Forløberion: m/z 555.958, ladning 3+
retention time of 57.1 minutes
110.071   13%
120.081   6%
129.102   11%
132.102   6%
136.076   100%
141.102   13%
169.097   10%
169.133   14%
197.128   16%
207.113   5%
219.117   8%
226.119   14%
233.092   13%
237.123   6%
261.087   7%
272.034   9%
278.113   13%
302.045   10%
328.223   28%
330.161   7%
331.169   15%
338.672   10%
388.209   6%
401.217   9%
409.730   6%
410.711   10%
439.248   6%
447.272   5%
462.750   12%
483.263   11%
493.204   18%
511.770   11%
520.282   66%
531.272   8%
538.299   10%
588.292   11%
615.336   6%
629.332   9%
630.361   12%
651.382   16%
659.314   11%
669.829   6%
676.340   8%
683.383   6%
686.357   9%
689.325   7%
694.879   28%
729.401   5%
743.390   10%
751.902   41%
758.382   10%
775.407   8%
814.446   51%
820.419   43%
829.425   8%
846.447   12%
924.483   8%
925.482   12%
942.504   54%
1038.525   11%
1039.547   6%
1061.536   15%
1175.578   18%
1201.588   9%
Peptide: YNELRVAPEEHPVL
Conf.: 99%
Molecular formula: C75H116N20O23 | Theoretical neutral mass: 1664.8522 Da | Backbone bonds with an ion: 9 of 13 | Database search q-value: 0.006 | Order not shown by the fragments: L4-R5, P8-E10, P12-V13
What each peak is: 110.071: H immonium | 132.102: y1 | 136.076: Y immonium | 141.102: AP-CO internal | 169.097: AP internal | 169.133: PV-CO internal | 197.128: PV internal | 261.087: b2-NH3 | 278.113: b2 | 328.223: y3 | 330.161: b5-NH3++ | 338.672: b5++ | 388.209: b6++ | 410.711: y7++ | 447.272: y4-H2O | 493.204: PEEH internal | 630.361: y11++ | 659.314: b5-NH3 | 669.829: b11++ | 676.340: b5 | 689.325: PEEHPV internal | 694.879: y12++ | 743.390: y13-NH3++ | 751.902: y13++ | 758.382: b6-NH3 | 775.407: b6 | 820.419: y7 | 829.425: b7-NH3 | 846.447: b7 | 925.482: b8-H2O | 1201.588: b10

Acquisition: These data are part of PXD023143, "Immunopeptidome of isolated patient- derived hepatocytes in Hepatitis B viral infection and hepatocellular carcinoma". Sample from Homo sapiens. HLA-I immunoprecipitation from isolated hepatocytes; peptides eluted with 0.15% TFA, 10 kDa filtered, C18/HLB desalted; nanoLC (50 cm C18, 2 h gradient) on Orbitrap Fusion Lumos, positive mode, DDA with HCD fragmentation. Experimental condition: extract: HLA-I bound peptides (immunoprecipitation). Undigested sample; no protease applied. For these measurements the instrument was Orbitrap Fusion Lumos and fragmentation was done by HCD.